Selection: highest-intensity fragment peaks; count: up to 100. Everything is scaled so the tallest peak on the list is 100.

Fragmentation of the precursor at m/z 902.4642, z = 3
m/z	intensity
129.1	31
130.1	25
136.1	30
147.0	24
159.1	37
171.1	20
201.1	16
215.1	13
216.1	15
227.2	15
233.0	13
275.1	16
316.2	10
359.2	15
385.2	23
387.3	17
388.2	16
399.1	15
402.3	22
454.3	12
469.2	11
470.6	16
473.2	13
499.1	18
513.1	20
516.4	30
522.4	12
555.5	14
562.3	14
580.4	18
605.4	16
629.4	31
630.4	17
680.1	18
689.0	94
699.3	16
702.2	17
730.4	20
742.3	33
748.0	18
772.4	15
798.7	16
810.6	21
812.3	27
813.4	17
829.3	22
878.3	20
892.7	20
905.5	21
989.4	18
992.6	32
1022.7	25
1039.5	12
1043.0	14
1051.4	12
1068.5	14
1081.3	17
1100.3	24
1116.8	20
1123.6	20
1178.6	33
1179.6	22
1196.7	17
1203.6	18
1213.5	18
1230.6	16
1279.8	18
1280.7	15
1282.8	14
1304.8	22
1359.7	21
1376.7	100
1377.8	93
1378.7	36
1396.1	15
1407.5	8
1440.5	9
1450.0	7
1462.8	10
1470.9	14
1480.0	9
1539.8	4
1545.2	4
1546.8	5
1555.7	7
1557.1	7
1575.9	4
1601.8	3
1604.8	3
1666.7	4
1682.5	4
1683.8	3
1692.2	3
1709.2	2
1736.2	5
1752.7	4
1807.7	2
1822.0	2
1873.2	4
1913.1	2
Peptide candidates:
* ANTNSLEVSWGAVPTADSYLLQLQK	near certain
Modifications: none
Precursor error: -0.0 ppm
Matched intensity: 47%
Backbone bonds with an ion: 15 of 24
Observed mass: 2704.371 Da
Order not fixed by the main ion series: A1-E7, S9-G11, A16-D17
Peak annotations: 1376.7 [y12]; 689.0 [y12(2+)]; 1377.8 [y12 M+1]; 159.1 [imm. W]; 742.3 [y6]; 1178.6 [y10]; 992.6 [y8]; 629.4 [y5]; 129.1 [y1-H2O]; 136.1 [imm. Y]; 516.4 [y4]; 812.3 [b8-NH3]; 147.0 [y1]; 1179.6 [y10 M+1]; 829.3 [b8]; 905.5 [y7]; 1359.7 [y12-NH3]; 730.4 [b7]; 580.4 [b11(2+)]; 1279.8 [y11]; 1213.5 [b12-NH3]; 813.4 [b8-NH3 M+1]; 630.4 [y5 M+1]; 275.1 [y2]; 1230.6 [b12]; 388.2 [y3]; 1280.7 [y11 M+1]; 1546.8 [y14]

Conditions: Sample species: Xenopus laevis. Recorded for this sample: material: egg extract; extract: biotinylated H3.3 N-terminal tail peptide pull-down, streptavidin beads. Protease: trypsin. The mass spectrometer used was Orbitrap Fusion, with HCD as the fragmentation method. Fragment tolerance: 0.5 m/z.